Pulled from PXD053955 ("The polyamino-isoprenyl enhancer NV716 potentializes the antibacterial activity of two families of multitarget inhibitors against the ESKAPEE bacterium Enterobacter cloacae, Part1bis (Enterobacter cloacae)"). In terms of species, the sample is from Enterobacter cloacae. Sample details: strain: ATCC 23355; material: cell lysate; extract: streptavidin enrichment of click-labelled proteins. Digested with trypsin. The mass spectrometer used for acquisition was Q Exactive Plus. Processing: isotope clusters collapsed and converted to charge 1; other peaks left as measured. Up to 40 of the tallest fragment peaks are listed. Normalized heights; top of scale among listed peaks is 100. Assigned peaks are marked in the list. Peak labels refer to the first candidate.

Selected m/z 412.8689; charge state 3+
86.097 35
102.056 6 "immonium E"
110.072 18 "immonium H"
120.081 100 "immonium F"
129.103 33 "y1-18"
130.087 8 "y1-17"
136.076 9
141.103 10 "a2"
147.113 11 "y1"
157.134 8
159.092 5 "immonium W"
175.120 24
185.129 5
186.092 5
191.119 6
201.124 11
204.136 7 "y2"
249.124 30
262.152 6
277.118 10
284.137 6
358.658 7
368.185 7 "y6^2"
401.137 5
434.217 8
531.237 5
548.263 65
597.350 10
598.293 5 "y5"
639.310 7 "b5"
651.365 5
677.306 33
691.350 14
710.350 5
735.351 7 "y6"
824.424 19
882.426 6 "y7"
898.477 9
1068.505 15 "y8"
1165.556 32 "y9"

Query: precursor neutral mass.
1235.585 Da; that is (m/z − 1.00728) times 3.

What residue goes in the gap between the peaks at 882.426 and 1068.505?
The peaks are 186.079 apart, matching tryptophan (W) with residue mass 186.079.

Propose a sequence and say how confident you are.
- APWFHHQEGK 0.99

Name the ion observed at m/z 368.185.
The peak at m/z 368.185 is assigned to y6^2, which represents the last 6 residues (HHQEGK), charge 2+.

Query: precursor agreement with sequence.
The error is +1.0 ppm, given a calculated m/z of 412.8685.

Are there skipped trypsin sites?
None present.